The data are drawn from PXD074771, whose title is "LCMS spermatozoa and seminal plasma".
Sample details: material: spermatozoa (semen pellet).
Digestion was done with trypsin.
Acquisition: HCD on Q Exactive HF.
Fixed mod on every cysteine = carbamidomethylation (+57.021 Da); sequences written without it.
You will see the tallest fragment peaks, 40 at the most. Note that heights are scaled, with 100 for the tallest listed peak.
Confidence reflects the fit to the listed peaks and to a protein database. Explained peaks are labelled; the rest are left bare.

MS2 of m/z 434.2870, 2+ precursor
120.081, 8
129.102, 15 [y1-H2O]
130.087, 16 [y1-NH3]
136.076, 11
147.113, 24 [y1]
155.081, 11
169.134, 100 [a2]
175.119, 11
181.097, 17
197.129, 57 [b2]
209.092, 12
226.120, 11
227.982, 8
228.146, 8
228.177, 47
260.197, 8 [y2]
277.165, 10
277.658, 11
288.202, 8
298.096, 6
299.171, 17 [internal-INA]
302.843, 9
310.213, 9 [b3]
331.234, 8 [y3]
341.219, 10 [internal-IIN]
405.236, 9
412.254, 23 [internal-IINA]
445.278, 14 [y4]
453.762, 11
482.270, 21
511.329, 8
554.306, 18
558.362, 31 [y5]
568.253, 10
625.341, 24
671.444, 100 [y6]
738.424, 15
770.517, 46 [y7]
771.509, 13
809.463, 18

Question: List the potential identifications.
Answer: PVIINALK
Conf.: high

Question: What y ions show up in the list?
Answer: y1, y2, y3, y4, y5, y6 and y7.

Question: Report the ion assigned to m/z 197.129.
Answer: m/z 197.129 is due to b2, that is, the first 2 residues (PV), charge 1+.

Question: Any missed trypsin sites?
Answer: The peptide contains none.